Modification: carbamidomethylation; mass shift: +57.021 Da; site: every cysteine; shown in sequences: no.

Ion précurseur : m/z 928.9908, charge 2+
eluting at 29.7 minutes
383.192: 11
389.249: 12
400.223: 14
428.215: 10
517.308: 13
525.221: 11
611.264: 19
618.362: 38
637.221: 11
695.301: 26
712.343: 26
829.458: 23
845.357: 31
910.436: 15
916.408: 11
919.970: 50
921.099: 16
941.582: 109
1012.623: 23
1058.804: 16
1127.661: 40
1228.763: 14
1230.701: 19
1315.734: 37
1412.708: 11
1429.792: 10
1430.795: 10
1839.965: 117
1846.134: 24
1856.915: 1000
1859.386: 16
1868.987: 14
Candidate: QADLNSTDAPIITSAAIR - 0.90
Modified residues: none
Formula: C78H133N23O29
Mass error: +1.7 ppm
Explained intensity: 25%
Source protein: Heat shock 70 kDa protein 14 (AM587_10012328, W2HGD2)
Residues: 741-758
Precursor neutral mass: 1855.967 Da
Order not fixed by the main ion series: Q1-A2, D3-L4, S6-T7, P10-I12, S14-R18
Fragment assignments:
y5 517.308
y6 +T 618.362
y9 +PII 941.582
y10 +A 1012.623
y11 +D 1127.661
y13 +ST 1315.734
y14 +N 1429.792
y16^2+ +DL 829.458
b4 428.215
b8 845.357
b9 +A 916.408
b5-NH3 525.221
b7-H2O 712.343
a4 400.223
parent-H2O^2+ 919.970
y14 M+1 1430.795

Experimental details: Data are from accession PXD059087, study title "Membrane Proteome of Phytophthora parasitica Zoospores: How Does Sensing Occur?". The sample under study is from Phytophthora nicotianae. The sample: material: zoospore flagella membrane fraction; time: zoospore stage; medium: V8 liquid medium, then 2% water agar for 7 days, zoospores released in water; extract: membrane-enriched (Mem-PER), SDS-PAGE gel band in-gel tryptic digest. The protease here was trypsin. The spectra were recorded on timsTOF Pro.